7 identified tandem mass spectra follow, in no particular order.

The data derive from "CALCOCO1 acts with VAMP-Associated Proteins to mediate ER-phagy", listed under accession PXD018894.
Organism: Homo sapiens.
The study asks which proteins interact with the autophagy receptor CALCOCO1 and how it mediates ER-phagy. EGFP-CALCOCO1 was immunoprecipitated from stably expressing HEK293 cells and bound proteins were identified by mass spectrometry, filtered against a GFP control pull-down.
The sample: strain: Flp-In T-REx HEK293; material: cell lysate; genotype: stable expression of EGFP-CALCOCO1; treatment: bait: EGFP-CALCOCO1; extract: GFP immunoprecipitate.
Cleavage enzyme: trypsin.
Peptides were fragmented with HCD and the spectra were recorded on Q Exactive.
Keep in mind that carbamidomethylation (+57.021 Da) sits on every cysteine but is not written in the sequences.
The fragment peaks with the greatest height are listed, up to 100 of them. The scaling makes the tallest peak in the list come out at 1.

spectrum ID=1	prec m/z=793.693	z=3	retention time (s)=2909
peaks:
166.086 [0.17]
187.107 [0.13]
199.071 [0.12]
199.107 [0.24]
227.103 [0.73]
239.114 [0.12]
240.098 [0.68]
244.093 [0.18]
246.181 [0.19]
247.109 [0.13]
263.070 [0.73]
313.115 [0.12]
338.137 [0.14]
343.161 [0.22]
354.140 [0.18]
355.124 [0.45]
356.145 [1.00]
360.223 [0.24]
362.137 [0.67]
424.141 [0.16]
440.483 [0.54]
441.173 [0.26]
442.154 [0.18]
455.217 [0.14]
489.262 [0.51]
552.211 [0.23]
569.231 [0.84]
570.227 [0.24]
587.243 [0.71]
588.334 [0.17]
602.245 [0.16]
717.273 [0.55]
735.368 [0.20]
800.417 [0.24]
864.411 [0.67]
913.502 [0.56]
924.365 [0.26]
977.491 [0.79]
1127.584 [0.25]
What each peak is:
PE-CO internal 199.107
PE internal 227.103
b(2)-H2O 239.114
b(2)-NH3 240.098
QD internal 244.093
y(2) 246.181
VM[+15.9949] internal 247.109
M[+15.9949]D internal 263.070
PEE-H2O internal 338.137
VEN internal 343.161
b(3)-H2O 354.140
b(3)-NH3 355.124
PEE internal 356.145
y(3) 360.223
VM[+15.9949]D internal 362.137
b(4)-H2O 441.173
b(4)-NH3 442.154
y(4) 489.262
b(5)-H2O 569.231
b(5) 587.243
y(5) 588.334
PEEVM[+15.9949] internal 602.245
PEEVM[+15.9949]D internal 717.273
y(6) 735.368
y(7)-CH4SO 800.417
y(7) 864.411
y(8)-CH4SO 913.502
b(8)-H2O 924.365
y(8) 977.491
y(10)-CH4SO 1127.584
Best hit: QQDSQPEEVM[+15.9949]DVLEM[+15.9949]VENVK, probability 0.90
Taxon: Homo sapiens

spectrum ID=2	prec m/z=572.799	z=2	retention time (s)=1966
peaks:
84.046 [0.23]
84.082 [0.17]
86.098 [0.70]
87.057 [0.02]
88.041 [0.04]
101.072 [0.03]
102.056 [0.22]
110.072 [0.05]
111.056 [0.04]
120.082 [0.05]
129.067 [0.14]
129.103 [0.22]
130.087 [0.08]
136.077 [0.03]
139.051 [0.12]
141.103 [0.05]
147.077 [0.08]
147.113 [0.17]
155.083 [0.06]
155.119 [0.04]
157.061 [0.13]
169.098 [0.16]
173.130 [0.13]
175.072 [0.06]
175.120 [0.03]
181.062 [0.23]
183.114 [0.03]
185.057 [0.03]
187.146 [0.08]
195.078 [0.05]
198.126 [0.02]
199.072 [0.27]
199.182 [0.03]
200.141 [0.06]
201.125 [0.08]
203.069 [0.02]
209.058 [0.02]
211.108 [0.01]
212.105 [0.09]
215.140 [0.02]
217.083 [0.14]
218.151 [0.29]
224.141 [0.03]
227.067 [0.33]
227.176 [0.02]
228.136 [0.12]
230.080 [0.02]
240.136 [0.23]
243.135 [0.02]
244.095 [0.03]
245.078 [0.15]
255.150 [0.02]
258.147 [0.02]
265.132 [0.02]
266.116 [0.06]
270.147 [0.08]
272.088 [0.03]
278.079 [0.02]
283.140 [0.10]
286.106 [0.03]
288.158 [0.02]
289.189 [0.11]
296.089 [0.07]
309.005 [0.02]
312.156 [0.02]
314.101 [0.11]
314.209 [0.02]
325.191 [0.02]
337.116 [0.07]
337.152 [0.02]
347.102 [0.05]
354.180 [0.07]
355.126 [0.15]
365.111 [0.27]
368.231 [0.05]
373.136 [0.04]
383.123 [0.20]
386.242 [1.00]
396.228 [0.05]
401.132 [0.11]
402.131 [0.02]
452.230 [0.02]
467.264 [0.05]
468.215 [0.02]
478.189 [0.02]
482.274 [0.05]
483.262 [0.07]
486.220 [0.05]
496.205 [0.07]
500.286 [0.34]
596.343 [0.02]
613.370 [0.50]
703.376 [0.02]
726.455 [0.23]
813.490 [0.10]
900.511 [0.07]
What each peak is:
immonium E-H2O 84.046
immonium K-NH3 84.082
immonium L/I 86.098
immonium N 87.057
immonium D 88.041
a(1) 102.056
y(1)-H2O 129.103
y(1)-NH3 130.087
PA-CO internal 141.103
SS-CO internal 147.077
y(1) 147.113
SS-H2O internal 157.061
PA internal 169.098
SS internal 175.072
DS-H2O internal 185.057
LL-CO internal 199.182
y(2)-H2O 200.141
y(2)-NH3 201.125
DS internal 203.069
NP internal 212.105
a(2) 217.083
y(2) 218.151
b(2)-H2O 227.067
LL internal 227.176
LN internal 228.136
PAA internal 240.136
b(2) 245.078
SSL-H2O internal 270.147
NPA internal 283.140
SSL internal 288.158
y(3) 289.189
b(3)-H2O 314.101
SLL internal 314.209
LNP internal 325.191
NPAA internal 354.180
y(4)-H2O 368.231
y(4) 386.242
LNPA internal 396.228
b(4)-H2O 401.132
y(5)-NH3 483.262
y(5) 500.286
y(6)-NH3 596.343
y(6) 613.370
y(7) 726.455
y(8) 813.490
y(9) 900.511
Best hit: EDSSLLNPAAK, probability 0.99
Taxon: Homo sapiens

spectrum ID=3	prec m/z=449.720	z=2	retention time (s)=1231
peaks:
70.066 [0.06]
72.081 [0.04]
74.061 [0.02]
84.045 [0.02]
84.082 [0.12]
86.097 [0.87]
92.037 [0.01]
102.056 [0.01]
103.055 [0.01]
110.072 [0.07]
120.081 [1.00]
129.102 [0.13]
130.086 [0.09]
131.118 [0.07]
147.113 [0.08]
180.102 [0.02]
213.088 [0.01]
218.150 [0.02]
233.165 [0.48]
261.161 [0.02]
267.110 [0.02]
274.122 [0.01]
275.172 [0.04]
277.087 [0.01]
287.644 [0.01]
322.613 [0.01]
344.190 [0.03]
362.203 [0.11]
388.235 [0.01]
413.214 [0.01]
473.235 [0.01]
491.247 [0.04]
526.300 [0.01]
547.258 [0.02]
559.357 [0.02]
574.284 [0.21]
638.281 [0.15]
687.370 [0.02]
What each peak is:
immonium E-H2O 84.045
immonium K-NH3 84.082
immonium L/I 86.097
immonium E 102.056
immonium F 120.081
y(1)-H2O 129.102
y(1)-NH3 130.086
y(1) 147.113
y(2) 218.150
a(2) 233.165
b(2) 261.161
y(3) 275.172
M[+15.9949]E internal 277.087
y(4)-H2O 344.190
y(4) 362.203
y(5)-H2O 473.235
y(5) 491.247
y(6)-CH4SO 574.284
y(6) 638.281
y(7)-CH4SO 687.370
Best hit: FIM[+15.9949]ESGAK, probability 0.99
Taxon: Homo sapiens

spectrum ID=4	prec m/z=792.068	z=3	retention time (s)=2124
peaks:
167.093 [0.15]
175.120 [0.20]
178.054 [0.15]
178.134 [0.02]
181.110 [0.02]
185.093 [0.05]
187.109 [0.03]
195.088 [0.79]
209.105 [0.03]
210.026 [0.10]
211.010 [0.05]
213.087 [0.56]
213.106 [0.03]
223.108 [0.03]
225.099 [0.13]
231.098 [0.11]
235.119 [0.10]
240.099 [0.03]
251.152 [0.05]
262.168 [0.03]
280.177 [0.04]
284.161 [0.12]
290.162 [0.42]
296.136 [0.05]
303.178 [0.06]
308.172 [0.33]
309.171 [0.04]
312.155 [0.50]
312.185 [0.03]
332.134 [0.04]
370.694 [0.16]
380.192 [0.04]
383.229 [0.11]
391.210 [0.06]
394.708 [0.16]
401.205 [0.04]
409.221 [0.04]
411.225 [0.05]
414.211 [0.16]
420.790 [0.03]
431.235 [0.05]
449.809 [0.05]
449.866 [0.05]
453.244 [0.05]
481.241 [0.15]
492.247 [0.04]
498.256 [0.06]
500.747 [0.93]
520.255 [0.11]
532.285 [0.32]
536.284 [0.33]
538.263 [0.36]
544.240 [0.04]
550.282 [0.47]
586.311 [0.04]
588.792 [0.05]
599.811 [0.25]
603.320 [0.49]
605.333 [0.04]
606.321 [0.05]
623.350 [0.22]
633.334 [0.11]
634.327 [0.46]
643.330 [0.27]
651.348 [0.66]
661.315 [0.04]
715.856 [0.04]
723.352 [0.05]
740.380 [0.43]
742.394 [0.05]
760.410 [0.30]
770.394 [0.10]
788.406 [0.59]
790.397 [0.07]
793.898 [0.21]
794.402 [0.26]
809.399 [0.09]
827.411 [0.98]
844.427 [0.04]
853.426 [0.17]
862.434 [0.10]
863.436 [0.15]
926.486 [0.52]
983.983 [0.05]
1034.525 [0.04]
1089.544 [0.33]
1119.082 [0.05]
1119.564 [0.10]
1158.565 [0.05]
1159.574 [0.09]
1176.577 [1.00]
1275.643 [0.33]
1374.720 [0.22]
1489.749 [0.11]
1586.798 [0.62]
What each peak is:
a(2) 167.093
y(1) 175.120
HA-CO internal 181.110
PD-CO internal 185.093
VS internal 187.109
b(2) 195.088
HA internal 209.105
PD internal 213.087
SH internal 225.099
TE internal 231.098
HP internal 235.119
LH internal 251.152
a(3) 280.177
b(3)-H2O 290.162
SHA internal 296.136
y(2) 303.178
b(3) 308.172
PDV internal 312.155
y(6)^2 370.694
ELH internal 380.192
b(4)-H2O 391.210
b(7)^2 394.708
GITE internal 401.205
b(4) 409.221
PDVV internal 411.225
y(7)^2 414.211
y(3) 431.235
TELH internal 481.241
PDVVS internal 498.256
b(9)^2 500.747
b(5)-H2O 520.255
y(4) 532.285
b(5) 538.263
b(10)^2 550.282
y(10)^2 588.792
b(11)^2 599.811
y(5) 603.320
a(6) 623.350
b(6)-H2O 633.334
b(12)-H2O^2 634.327
b(12)^2 643.330
b(6) 651.348
b(13)-H2O^2 715.856
y(6)-NH3 723.352
y(6) 740.380
a(7) 760.410
b(7)-H2O 770.394
b(7) 788.406
y(14)^2 793.898
y(14)^2 iso1 794.402
y(7)-H2O 809.399
y(7) 827.411
y(15)-H2O^2 853.426
y(15)^2 862.434
y(8) 926.486
y(9) 1089.544
y(20)^2 1119.082
y(10)-H2O 1158.565
y(10) 1176.577
y(11) 1275.643
y(12) 1374.720
y(13) 1489.749
y(14) 1586.798
Best hit: HGITELHPDVVSYVSHATQQR, probability 0.99
Taxon: Homo sapiens

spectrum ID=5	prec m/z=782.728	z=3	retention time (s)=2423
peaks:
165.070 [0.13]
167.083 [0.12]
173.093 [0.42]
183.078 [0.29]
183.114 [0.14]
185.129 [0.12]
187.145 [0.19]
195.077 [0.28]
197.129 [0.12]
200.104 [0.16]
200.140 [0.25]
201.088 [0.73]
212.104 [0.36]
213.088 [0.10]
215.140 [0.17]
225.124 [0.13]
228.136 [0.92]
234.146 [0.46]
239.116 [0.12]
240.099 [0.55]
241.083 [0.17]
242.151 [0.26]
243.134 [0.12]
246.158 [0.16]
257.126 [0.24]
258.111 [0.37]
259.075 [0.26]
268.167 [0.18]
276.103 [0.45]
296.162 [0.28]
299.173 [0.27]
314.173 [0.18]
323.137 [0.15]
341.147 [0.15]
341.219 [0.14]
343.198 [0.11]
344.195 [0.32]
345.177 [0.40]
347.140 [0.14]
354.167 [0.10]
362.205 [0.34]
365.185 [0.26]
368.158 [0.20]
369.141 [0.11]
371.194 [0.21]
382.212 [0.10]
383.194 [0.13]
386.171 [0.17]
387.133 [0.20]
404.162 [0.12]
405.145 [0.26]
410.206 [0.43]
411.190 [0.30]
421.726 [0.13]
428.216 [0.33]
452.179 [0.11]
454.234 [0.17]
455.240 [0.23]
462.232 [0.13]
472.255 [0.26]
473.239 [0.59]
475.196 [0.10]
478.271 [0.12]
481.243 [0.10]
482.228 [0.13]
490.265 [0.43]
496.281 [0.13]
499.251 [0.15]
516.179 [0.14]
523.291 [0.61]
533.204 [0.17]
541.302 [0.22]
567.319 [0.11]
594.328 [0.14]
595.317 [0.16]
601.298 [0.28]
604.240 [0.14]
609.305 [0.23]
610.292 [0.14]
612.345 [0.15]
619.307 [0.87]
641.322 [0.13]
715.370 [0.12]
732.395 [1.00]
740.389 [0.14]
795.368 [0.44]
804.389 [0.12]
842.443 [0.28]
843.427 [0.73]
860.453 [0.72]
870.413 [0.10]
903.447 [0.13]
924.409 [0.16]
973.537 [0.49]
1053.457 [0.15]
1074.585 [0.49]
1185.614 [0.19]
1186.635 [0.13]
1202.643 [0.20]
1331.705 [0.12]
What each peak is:
a(2) 173.093
b(2)-H2O 183.078
AL internal 185.129
TL-CO internal 187.145
TL-H2O internal 197.129
AQ internal 200.104
LN-CO internal 200.140
b(2) 201.088
TL internal 215.140
LE-H2O internal 225.124
LN internal 228.136
y(2) 234.146
QE-H2O internal 240.099
LQ internal 242.151
LE internal 243.134
QQ internal 257.126
QE internal 258.111
QM[+15.9949] internal 276.103
b(3)-H2O 296.162
ALN internal 299.173
b(3) 314.173
LNL internal 341.219
QTL internal 343.198
y(3)-H2O 344.195
y(3)-NH3 345.177
AQM[+15.9949] internal 347.140
y(3) 362.205
QEQ-H2O internal 368.158
QLE internal 371.194
QEQ internal 386.171
M[+15.9949]QE-H2O internal 387.133
QM[+15.9949]Q internal 404.162
M[+15.9949]QE internal 405.145
b(4)-H2O 410.206
b(4)-NH3 411.190
y(7)-H2O^2 421.726
b(4) 428.216
y(4)-H2O 472.255
y(4)-NH3 473.239
y(8)-H2O^2 478.271
y(4) 490.265
QLEQ internal 499.251
b(5)-H2O 523.291
QM[+15.9949]QE internal 533.204
b(5) 541.302
b(6)-H2O 594.328
b(6)-NH3 595.317
y(5)-H2O 601.298
b(6) 612.345
y(5) 619.307
y(6)-NH3 715.370
y(6) 732.395
y(7)-H2O 842.443
y(7)-NH3 843.427
y(7) 860.453
b(8)-NH3 870.413
y(15)^2 903.447
y(8) 973.537
y(9) 1074.585
y(10)-NH3 1185.614
y(10) 1202.643
Best hit: EALNLAQM[+15.9949]QEQTLQLEQQSK, probability 0.99
Taxon: Homo sapiens

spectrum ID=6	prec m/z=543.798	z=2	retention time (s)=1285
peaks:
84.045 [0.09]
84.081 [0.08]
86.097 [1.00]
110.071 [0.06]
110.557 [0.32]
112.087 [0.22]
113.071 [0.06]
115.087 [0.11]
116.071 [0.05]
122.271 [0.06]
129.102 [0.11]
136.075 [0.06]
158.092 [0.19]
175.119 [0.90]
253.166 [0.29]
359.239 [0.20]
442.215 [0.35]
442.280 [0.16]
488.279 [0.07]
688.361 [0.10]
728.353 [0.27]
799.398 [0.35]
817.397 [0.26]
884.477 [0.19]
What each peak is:
immonium E-H2O 84.045
immonium L/I 86.097
immonium R-NH3 112.087
y(1)-NH3 158.092
y(1) 175.119
b(2)-NH3 253.166
y(3) 359.239
y(4) 488.279
y(6) 688.361
b(6) 728.353
b(7) 799.398
y(7) 817.397
Best hit: LREAEEALR, probability 0.99
Taxon: Homo sapiens

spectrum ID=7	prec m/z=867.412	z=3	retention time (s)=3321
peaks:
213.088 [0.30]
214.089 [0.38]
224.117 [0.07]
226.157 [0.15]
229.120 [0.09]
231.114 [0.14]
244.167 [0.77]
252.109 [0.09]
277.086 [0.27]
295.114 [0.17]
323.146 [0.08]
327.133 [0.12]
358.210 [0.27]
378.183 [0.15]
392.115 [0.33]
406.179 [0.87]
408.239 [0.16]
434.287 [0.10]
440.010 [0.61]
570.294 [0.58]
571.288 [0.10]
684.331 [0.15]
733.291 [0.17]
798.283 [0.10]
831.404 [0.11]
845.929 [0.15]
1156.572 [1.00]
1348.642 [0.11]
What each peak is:
PD internal 213.088
NH-CO internal 224.117
y(2)-H2O 226.157
DI internal 229.120
a(2) 231.114
y(2) 244.167
NH internal 252.109
M[+15.9949]E internal 277.086
FM[+15.9949] internal 295.114
ANH internal 323.146
NPD internal 327.133
y(3) 358.210
a(3) 378.183
M[+15.9949]ED internal 392.115
b(3) 406.179
y(5) 570.294
y(6) 684.331
b(6)-CH4SO 733.291
y(7) 831.404
y(15)^2 845.929
y(10) 1156.572
Best hit: [-17.0265]-QFFM[+15.9949]EDIVLANHPDIFNPDNPK, probability 0.90
Taxon: Homo sapiens